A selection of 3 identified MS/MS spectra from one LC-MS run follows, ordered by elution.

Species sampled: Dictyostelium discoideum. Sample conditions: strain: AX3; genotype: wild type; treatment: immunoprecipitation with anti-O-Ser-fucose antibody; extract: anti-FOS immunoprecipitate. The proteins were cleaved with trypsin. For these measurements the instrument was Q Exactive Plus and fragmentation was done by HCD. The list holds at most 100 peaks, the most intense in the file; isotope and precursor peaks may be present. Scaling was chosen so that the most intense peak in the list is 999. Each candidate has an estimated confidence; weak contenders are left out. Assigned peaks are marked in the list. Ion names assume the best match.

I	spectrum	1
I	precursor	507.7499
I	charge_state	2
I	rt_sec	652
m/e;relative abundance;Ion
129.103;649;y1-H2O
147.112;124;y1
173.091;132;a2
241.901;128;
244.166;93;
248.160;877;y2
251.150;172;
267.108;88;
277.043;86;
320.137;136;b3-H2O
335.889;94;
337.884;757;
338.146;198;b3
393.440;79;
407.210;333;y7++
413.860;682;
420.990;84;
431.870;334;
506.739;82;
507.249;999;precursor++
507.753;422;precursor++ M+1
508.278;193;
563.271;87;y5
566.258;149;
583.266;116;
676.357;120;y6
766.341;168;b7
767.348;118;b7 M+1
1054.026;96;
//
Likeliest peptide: AEHLAEDTK with an M+1 precursor - 99%

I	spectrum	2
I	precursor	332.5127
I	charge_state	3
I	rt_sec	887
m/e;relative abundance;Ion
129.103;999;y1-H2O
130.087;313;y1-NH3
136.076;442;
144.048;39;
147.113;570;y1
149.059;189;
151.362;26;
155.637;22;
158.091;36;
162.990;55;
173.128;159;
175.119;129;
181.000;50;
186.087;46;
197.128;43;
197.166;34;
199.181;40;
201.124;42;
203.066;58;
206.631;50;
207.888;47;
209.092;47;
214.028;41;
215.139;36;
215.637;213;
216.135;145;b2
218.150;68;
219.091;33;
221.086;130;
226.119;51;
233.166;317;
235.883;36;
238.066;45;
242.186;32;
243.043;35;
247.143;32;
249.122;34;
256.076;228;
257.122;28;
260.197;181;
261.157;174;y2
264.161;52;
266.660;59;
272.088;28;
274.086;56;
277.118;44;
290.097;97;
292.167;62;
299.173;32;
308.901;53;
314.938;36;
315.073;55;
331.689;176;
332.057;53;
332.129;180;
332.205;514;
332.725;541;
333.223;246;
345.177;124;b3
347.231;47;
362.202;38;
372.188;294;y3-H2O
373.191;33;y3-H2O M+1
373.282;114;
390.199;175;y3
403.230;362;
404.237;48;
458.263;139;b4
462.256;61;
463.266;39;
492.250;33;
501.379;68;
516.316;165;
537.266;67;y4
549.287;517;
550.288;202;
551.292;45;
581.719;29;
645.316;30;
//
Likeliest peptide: SKEIFENK with an M+1 precursor - 99%

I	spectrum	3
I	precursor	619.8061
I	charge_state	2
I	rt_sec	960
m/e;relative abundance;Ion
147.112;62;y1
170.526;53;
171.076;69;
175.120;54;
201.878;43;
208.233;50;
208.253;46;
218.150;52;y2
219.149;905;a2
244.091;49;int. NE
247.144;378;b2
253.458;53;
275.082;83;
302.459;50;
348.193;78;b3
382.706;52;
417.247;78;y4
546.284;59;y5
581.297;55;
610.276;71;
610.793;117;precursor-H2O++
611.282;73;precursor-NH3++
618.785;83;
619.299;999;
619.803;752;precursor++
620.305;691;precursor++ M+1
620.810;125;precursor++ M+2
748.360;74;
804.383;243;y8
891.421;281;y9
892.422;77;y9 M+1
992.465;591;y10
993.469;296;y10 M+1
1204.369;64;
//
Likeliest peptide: FVTSGSNEAQAK - 99%